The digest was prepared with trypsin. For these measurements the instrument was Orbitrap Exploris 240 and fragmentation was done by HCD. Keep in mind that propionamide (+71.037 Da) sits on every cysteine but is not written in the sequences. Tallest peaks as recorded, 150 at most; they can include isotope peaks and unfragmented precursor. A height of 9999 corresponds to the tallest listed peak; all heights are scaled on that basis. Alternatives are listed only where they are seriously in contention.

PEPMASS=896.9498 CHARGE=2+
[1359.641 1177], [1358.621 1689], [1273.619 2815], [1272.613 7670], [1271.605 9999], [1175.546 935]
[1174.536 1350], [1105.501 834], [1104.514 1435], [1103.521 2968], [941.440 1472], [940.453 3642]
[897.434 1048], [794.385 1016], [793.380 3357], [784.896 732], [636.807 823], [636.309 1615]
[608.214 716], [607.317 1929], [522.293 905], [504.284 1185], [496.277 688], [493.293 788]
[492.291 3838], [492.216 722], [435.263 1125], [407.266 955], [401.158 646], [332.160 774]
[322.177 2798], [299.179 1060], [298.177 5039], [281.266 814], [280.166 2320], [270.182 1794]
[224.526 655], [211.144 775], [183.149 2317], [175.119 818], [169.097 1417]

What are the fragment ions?
y(1)	175.119
y(4)	492.291
y(5)	607.317
y(7)	793.380
y(8)	940.453
y(9)	1103.521
y(10)	1174.536
y(11)	1271.605
y(11)++	636.309
y(14)++	784.896
b(3)	322.177
b(4)	435.263
b(5)	522.293
b(13)	1358.621
b(5)-H2O	504.284
a(4)	407.266
PA internal	169.097
LP-CO internal	183.149
LP internal	211.144
PLS-H2O internal	280.166
PLS internal	298.177
PAY internal	332.160
PLS internal iso1	299.179
y(4) iso1	493.293
y(11)++ iso1	636.807
y(7) iso1	794.385
y(9) iso1	1104.514
y(10) iso1	1175.546
y(11) iso1	1272.613
y(11) iso2	1273.619

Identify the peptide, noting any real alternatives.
{"(pyro)-QLPLSPAYFGEDGIFR": "very high, 99%"}

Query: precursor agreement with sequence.
Theoretical m/z = 896.9489, thus error = +1.0 ppm.

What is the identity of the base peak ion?
Identity of m/z 1271.605: y(11) - the last 11 residues (PAYFGEDGIFR), charge 1+.

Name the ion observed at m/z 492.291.
The peak at m/z 492.291 belongs to y(4), i.e. the last 4 residues (GIFR), charge 1+.